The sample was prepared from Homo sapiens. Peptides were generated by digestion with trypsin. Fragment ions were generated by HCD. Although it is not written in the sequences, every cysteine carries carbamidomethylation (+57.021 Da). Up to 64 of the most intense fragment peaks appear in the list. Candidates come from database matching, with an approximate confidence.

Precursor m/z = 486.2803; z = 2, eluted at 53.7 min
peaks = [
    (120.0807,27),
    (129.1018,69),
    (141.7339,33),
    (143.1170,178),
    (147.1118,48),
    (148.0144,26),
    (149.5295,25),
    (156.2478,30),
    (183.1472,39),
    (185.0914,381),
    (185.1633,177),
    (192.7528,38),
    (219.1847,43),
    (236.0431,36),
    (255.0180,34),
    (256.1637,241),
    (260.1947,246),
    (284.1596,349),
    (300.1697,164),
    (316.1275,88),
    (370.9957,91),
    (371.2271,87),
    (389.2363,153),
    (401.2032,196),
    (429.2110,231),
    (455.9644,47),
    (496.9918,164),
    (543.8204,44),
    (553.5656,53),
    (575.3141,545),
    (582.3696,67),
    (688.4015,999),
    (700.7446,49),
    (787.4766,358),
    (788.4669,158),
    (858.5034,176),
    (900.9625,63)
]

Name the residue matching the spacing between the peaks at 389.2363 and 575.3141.
Difference 186.0778, in line with tryptophan (W) (residue mass 186.0793).

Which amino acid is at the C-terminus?
K (lysine).

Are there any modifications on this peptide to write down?
Yes, acetylation on the N-terminus.

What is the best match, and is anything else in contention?
(ac)-AAVLWELK
Confidence in the match: 0.99
Alternative assignments: none

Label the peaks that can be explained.
y(1)-18 129.1018
y(1) 147.1118
b(2) 185.0914
a(3) 256.1637
y(2) 260.1947
b(3) 284.1596
internal-LW 300.1697
internal-WE 316.1275
y(3)-18 371.2271
y(3) 389.2363
internal-LWE 429.2110
y(4) 575.3141
y(5) 688.4015
y(6) 787.4766
y(7) 858.5034